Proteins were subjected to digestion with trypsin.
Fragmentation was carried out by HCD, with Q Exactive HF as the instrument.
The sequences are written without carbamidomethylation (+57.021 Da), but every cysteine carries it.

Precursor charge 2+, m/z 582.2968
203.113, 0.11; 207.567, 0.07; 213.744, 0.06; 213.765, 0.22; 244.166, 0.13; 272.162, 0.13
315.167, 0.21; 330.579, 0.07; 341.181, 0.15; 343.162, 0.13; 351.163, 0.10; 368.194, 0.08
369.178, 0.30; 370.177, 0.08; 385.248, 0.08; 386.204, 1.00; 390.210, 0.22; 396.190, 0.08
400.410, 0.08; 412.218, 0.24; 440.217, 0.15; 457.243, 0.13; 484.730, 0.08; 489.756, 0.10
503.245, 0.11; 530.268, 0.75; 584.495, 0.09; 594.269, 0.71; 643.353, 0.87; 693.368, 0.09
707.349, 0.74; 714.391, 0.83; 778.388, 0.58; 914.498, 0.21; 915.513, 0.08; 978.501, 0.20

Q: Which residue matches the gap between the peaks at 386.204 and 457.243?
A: That is a gap of 71.039, so it matches alanine (A) (residue mass 71.037).

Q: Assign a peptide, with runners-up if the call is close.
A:
1. ANK[+72.0211]ALGM[+15.9949]GGTR (confidence 0.90)

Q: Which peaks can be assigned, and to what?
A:
244.166 int(K[+72.0211]A-CO)
272.162 int(K[+72.0211]A)
315.167 int(NK[+72.0211])
368.194 b3-H2O
369.178 b3-NH3
385.248 int(K[+72.0211]AL)
386.204 b3
390.210 y4
440.217 b4-NH3
457.243 b4
489.756 y9^2+
530.268 y6-CH4SO
594.269 y6
643.353 y7-CH4SO
707.349 y7
714.391 y8-CH4SO
778.388 y8
978.501 y9